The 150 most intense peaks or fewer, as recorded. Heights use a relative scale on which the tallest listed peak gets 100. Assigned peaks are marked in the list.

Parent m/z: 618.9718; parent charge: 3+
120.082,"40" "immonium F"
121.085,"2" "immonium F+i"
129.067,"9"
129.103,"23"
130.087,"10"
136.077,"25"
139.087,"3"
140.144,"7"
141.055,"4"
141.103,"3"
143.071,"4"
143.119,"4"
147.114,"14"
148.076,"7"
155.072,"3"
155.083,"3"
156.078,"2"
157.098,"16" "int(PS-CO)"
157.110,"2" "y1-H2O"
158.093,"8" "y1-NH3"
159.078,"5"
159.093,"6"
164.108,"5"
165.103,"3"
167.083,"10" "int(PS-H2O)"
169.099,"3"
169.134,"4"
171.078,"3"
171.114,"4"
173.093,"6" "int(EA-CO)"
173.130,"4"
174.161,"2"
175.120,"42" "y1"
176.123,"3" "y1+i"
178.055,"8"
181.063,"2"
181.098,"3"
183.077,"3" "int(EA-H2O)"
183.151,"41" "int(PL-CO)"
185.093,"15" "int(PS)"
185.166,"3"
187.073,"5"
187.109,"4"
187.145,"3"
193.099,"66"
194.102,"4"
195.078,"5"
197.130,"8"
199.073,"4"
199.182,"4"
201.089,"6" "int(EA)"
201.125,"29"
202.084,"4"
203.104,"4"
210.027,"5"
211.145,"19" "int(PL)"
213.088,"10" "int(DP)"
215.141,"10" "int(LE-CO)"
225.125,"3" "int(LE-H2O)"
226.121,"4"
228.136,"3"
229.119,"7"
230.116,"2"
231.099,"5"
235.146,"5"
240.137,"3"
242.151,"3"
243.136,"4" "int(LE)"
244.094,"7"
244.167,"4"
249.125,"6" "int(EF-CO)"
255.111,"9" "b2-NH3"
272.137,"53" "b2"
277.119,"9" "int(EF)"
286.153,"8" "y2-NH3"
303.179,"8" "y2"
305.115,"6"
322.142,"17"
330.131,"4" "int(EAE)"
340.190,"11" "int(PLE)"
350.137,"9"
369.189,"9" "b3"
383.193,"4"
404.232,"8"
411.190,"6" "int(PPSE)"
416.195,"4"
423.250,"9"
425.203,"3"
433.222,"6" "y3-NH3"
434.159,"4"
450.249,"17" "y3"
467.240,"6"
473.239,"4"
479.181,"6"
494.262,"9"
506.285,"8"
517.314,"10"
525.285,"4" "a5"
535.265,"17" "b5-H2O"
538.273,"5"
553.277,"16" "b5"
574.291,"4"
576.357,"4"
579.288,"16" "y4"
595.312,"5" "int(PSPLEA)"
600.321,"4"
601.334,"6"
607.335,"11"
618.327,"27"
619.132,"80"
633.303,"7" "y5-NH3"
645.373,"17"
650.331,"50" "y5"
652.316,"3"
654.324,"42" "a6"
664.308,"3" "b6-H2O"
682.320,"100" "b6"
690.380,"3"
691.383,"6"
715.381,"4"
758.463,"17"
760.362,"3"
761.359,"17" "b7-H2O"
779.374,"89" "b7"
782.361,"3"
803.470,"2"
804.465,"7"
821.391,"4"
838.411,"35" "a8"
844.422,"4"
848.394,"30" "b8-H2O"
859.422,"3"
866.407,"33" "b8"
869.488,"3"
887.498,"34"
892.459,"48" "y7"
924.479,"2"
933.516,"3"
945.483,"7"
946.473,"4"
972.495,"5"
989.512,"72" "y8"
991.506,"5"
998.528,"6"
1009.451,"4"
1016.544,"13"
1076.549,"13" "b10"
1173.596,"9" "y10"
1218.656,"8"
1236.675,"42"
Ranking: {"RDPPSEPSPLEAEFQR": 0.99}
PTMs: none
Elemental formula: C80H123N23O28
Calculated mass: 1853.8908 Da
Error: +1.5 ppm
Share of listed intensity explained: 55%
Bond coverage: 13 of 15
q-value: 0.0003
Source protein: Receptor-type tyrosine-protein phosphatase C (PTPRC, P08575)
Residues: 935-950
Organism: Homo sapiens
Precursor neutral mass: 1853.894 Da

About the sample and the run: Species: Homo sapiens. Proximity-labelling proteomics to find proteins interacting with the Kv1.3 potassium channel in Jurkat T cells. TurboID was fused to the N or C terminus of Kv1.3, or to a C-terminal fusion lacking the PDZ-binding motif, and stably expressed. Biotinylated proteins (streptavidin pull-down) and whole-cell proteomes were compared with untransduced control cells (n=3 per group). Sample details: strain: Jurkat clone E6-1; material: cells; medium: RPMI-1640 with 10% FBS. The peptides result from digestion with trypsin. Spectra from Q Exactive. Where isotope peaks gave a fragment's charge, it was converted to its singly charged m/z.